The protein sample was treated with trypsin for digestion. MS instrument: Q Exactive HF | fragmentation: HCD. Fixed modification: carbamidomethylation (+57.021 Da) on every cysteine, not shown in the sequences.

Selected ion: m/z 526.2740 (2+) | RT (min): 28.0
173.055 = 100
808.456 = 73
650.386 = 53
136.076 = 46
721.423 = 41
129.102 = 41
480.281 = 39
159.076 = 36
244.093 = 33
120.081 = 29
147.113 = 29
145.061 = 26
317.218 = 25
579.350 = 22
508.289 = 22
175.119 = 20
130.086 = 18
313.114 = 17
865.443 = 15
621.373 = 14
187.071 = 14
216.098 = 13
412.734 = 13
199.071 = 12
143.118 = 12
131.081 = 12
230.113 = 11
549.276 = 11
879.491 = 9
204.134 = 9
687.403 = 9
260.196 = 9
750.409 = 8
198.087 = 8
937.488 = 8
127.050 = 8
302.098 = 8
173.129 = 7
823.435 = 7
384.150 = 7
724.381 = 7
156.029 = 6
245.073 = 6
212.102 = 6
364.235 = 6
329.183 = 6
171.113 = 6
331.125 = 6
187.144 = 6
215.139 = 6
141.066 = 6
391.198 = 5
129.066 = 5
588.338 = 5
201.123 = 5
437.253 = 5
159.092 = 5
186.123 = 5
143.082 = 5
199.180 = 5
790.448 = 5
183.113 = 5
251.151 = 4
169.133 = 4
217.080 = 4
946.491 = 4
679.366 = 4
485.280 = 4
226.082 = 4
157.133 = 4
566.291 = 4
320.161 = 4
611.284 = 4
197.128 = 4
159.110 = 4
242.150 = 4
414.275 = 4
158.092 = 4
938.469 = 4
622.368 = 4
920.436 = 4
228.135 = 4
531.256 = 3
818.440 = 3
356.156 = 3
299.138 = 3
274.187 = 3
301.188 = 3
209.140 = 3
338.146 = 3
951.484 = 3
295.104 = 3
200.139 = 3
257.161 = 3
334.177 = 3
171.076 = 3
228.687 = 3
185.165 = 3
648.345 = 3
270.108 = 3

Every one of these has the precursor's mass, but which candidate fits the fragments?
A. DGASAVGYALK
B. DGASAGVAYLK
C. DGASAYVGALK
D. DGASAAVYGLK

D. Match counts for b and y ions: 9 for A, 9 for B, 9 for C and 12 for D.

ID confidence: very high, 99%
What each peak is: 129.07 = internal-GA, 129.10 = y1-H2O, 130.09 = y1-NH3, 131.08 = internal-AS-CO, 136.08 = immonium Y, 141.07 = internal-AS-H2O, 143.08 = internal-AA, 143.12 = internal-AV-CO, 145.06 = a2, 147.11 = y1, 159.08 = internal-AS, 171.11 = internal-AV, 173.06 = b2, 212.10 = internal-ASA-H2O, 216.10 = a3, 226.08 = b3-H2O, 230.11 = internal-ASA, 242.15 = internal-AAV, 244.09 = b3, 260.20 = y2, 313.11 = b4-H2O, 317.22 = y3, 320.16 = internal-VYG, 329.18 = internal-SAAV, 331.13 = b4, 334.18 = internal-AVY, 384.15 = b5-H2O, 391.20 = internal-AVYG, 480.28 = y4, 579.35 = y5, 650.39 = y6, 721.42 = y7, 790.45 = y8-H2O, 808.46 = y8, 879.49 = y9